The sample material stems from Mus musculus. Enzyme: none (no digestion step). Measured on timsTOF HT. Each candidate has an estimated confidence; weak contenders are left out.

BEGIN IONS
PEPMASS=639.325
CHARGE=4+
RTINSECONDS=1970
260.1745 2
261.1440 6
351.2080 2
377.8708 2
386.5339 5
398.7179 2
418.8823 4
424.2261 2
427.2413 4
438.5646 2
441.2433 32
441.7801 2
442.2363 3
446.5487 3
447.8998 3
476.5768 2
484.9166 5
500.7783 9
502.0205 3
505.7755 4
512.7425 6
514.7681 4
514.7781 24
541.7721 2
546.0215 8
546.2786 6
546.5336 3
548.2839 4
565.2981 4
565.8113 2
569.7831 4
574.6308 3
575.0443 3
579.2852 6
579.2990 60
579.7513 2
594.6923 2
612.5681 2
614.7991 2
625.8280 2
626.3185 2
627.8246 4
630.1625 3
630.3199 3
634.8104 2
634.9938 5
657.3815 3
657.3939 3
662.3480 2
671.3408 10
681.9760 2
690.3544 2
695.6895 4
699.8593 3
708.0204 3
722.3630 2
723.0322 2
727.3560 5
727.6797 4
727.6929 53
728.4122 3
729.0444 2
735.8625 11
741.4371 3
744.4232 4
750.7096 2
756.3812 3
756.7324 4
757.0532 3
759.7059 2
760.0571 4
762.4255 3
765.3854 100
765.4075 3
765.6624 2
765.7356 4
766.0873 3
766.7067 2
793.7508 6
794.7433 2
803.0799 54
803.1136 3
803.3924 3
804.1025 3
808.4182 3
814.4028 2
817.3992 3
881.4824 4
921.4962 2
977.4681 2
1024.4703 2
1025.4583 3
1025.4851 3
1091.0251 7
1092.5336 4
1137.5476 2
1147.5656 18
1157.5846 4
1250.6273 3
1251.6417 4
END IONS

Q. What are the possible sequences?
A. RAKVAMSHFEPSEYIRYDLLE, 99%

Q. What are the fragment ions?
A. y2 at 261.1440, b10³⁺ at 386.5339, b11³⁺ at 418.8823, b8²⁺ at 441.2433, b12³⁺ at 447.8998, b9-H2O²⁺ at 505.7755, b9²⁺ at 514.7781, int. IRYD at 548.2839, b10²⁺ at 579.2990, b11²⁺ at 627.8246, p-H2O⁴⁺ at 634.8104, b16³⁺ at 634.9938, b6 at 657.3815, b12-H2O²⁺ at 662.3480, b12²⁺ at 671.3408, y11-H2O²⁺ at 690.3544, b13-NH3²⁺ at 727.3560, b18³⁺ at 727.6929, b13²⁺ at 735.8625, b7 at 744.4232, b19³⁺ at 765.3854, b20³⁺ at 803.0799, y6 at 808.4182, b14²⁺ at 817.3992, b8 at 881.4824, y7 at 921.4962, b18²⁺ at 1091.0251, b19²⁺ at 1147.5656, b10 at 1157.5846